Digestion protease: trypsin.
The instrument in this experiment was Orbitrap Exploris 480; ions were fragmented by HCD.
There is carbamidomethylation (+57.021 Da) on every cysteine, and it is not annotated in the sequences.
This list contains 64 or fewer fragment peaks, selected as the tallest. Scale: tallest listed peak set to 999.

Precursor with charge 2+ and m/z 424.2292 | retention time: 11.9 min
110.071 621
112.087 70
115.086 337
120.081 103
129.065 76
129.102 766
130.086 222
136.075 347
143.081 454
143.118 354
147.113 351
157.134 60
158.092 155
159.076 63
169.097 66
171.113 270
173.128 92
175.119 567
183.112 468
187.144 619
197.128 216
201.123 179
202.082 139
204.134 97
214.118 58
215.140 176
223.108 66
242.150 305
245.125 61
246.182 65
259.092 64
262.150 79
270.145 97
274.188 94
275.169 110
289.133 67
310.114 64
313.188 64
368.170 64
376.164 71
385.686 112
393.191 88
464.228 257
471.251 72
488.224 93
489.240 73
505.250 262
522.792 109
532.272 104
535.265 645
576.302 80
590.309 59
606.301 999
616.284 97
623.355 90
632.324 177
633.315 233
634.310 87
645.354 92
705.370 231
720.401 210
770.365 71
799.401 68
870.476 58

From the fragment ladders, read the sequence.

Charge 2+ and m/z 424.2292 put the neutral mass of the precursor at 846.444 Da.

The y ions, taken from the C-terminus, build up from water plus a proton (19.018):
y1 175.119: +156.101 = R
y3 393.191: +218.072 = a gap, perhaps A + M(+15.99), or M + S
y4 464.228: +71.037 = A
y5 535.265: +71.037 = A
y6 606.301: +71.036 = A
y7 705.370: +99.069 = V
Last y ion to whole peptide (MH+): 142.08 = perhaps A + A

b ions read from the N-terminal end; the starting point is a proton (1.007):
b2 143.081: +142.074 = perhaps A + A
b3 242.150: +99.069 = V
b4 313.188: +71.038 = A

These singly charged ions give only part of the sequence: (142.074 Da)VAAA(218.072 Da)R.

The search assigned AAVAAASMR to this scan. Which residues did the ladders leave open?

Gap 142.074 -> AA (142.074)
Gap 218.072 -> SM (218.073)
Its calculated mass is 846.438 Da, and the precursor gives 846.444.

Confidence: probable
Fragment ions: 112.087 (R-17 immonium), 115.086 (a2), 143.081 (b2), 158.092 (y1-17), 175.119 (y1), 214.118 (AAA internal), 242.150 (b3), 289.133 (y2-17), 313.188 (b4), 376.164 (y3-17), 393.191 (y3), 464.228 (y4), 535.265 (y5), 606.301 (y6), 705.370 (y7)